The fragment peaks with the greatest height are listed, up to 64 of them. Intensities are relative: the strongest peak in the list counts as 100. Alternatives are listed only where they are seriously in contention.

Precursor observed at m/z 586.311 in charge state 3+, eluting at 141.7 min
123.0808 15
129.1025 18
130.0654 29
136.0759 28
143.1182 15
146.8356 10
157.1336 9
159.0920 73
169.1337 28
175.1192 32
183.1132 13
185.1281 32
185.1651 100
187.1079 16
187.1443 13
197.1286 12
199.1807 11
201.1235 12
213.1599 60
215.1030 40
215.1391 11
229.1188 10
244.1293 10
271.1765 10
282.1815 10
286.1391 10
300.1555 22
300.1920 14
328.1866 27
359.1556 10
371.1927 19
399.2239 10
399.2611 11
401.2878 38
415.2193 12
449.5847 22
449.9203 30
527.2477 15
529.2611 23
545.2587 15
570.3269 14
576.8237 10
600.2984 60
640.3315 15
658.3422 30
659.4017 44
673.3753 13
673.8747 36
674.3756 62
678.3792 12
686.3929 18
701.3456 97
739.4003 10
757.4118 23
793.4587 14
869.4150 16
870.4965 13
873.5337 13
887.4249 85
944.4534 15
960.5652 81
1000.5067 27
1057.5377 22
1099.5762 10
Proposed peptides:
- SGVDSVIVLWTANTER(+10.01) | 99%
Modified residues: a heavy SILAC label on R16; Chemical formula: C70[13C]6H123N17[15N]4O26; Cleavages seen: 11 of 15; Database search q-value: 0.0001; Species: Drosophila melanogaster; Stretches of unproven order: S1-V3, S5-V6, T14-E15
Annotation:
123.0808 15 ?
129.1025 18 ?
130.0654 29 ?
136.0759 28 ?
143.1182 15 ?
146.8356 10 ?
157.1336 9 ?
159.0920 73 imm. W
169.1337 28 ?
175.1192 32 ?
183.1132 13 ?
185.1281 32 y1
185.1651 100 ?
187.1079 16 ?
187.1443 13 ?
197.1286 12 ?
199.1807 11 ?
201.1235 12 ?
213.1599 60 ?
215.1030 40 ?
215.1391 11 ?
229.1188 10 ?
244.1293 10 b3
271.1765 10 ?
282.1815 10 internal-SVI-H2O
286.1391 10 ?
300.1555 22 ?
300.1920 14 internal-SVI
328.1866 27 ?
359.1556 10 b4
371.1927 19 ?
399.2239 10 ?
399.2611 11 internal-SVIV
401.2878 38 ?
415.2193 12 y3
449.5847 22 ?
449.9203 30 ?
527.2477 15 b6-H2O
529.2611 23 y4
545.2587 15 b6
570.3269 14 ?
576.8237 10 ?
600.2984 60 y5
640.3315 15 b7-H2O
658.3422 30 b7
659.4017 44 ?
673.3753 13 ?
673.8747 36 ?
674.3756 62 ?
678.3792 12 ?
686.3929 18 ?
701.3456 97 y6
739.4003 10 b8-H2O
757.4118 23 b8
793.4587 14 ?
869.4150 16 y7-H2O
870.4965 13 b9
873.5337 13 ?
887.4249 85 y7
944.4534 15 ?
960.5652 81 ?
1000.5067 27 y8
1057.5377 22 ?
1099.5762 10 y9

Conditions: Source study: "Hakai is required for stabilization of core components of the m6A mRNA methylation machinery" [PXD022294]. The origin of the sample is Drosophila melanogaster. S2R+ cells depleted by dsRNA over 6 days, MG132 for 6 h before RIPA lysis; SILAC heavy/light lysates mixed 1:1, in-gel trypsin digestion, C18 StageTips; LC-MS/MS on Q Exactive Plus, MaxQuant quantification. Recorded for this sample: strain: S2R+; material: cells; silac mix: Hakai knockdown (heavy) vs lacZ control knockdown (light), forward. The enzyme used for digestion was trypsin. MS2 spectra: HCD, acquired on Q Exactive Plus.